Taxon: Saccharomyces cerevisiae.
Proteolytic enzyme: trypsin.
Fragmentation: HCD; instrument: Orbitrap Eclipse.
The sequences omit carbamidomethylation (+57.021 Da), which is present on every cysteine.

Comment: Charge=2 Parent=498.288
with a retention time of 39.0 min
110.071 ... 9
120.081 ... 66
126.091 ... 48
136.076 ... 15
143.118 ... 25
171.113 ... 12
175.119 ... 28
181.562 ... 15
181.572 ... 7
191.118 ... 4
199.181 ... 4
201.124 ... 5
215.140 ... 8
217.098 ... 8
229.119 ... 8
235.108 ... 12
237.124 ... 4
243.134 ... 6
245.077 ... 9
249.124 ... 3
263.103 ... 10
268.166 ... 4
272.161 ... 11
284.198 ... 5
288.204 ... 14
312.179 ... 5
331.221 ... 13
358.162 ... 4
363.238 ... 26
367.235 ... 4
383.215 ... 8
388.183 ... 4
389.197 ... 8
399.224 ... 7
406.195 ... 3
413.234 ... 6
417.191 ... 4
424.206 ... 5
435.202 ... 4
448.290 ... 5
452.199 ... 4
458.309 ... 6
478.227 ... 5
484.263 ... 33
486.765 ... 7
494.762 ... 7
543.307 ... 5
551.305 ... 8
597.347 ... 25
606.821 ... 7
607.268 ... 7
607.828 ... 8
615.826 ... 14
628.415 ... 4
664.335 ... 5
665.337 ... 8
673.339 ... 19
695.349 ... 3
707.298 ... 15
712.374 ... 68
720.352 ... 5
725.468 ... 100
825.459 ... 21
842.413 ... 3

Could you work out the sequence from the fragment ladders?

Taking the precursor at m/z 498.288 with its charge of 2+, we get a neutral mass of 994.561 Da.

y series from the C-terminal end, starting value H2O + H+ (19.018):
y1 175.119: +156.101 = R
y2 312.179: +137.060 = H
y3 383.215: +71.036 = A
y4 484.263: +101.048 = T
y5 597.347: +113.084 = L/I
y6 712.374: +115.027 = D
y7 825.459: +113.085 = L/I
From the last y ion to the intact peptide (MH+): 170.11 = a mass that would fit A + V, or G + L/I

b ions: N-terminus first, starting mass one proton (1.007):
b2 171.113: +170.106 = a mass that would fit A + V, or G + L/I
b3 284.198: +113.085 = L/I
b4 399.224: +115.026 = D

The steps fix <gap 170.106>LDLTAHR, where a mass stands for residues that they leave open. Leu and Ile weigh the same, so both are written L.

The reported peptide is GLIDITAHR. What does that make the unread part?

GL weighs 170.106, for the gap of 170.106.
The peptide's calculated mass is 994.556 Da.

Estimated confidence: secure
Peak annotations: y(6) = 712.374; y(4) = 484.263; y(1) = 175.119; a(2) = 143.118; y(5) = 597.347; y(7) = 825.459; b(2) = 171.113; H immonium = 110.071; y(3) = 383.215; b(4) = 399.224; y(7)^2 = 413.234; y(2) = 312.179; b(3) = 284.198; y(6)-NH3 = 695.349